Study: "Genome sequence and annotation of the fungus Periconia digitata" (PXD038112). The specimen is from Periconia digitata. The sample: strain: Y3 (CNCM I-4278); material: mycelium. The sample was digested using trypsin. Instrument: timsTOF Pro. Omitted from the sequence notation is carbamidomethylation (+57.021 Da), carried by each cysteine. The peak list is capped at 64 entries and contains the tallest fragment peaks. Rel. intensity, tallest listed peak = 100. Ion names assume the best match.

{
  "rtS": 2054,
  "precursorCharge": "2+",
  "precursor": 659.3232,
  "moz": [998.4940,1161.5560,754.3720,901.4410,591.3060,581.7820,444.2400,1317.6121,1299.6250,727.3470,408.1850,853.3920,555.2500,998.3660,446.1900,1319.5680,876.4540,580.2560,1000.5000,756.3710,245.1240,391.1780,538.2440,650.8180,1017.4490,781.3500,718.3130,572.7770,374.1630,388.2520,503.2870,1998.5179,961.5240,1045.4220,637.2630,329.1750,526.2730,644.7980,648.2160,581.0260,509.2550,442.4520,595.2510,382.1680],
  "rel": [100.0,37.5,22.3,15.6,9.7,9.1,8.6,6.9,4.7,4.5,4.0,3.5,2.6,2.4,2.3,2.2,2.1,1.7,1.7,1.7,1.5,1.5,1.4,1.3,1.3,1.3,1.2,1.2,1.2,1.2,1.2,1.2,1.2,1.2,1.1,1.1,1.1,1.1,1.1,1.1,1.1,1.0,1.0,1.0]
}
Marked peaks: 444.2400 is y4, 591.3060 is y5, 754.3720 is y6, 901.4410 is y7, 998.4940 is y8, 1161.5560 is y9, 727.3470 is b6, 650.8180 is precursor-NH3(2+), 781.3500 is PFYFPE internal
Interpretation: GVYPFYFPEAK
Confidence in the match: 0.99
Mods: none
Calculated mass: 1316.6441 Da
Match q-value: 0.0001
Protein: Pyruvate kinase (PDIGIT_LOCUS9029, A0A9W4UGU4)
Protein positions: 451-461
Precursor neutral mass: 1316.632 Da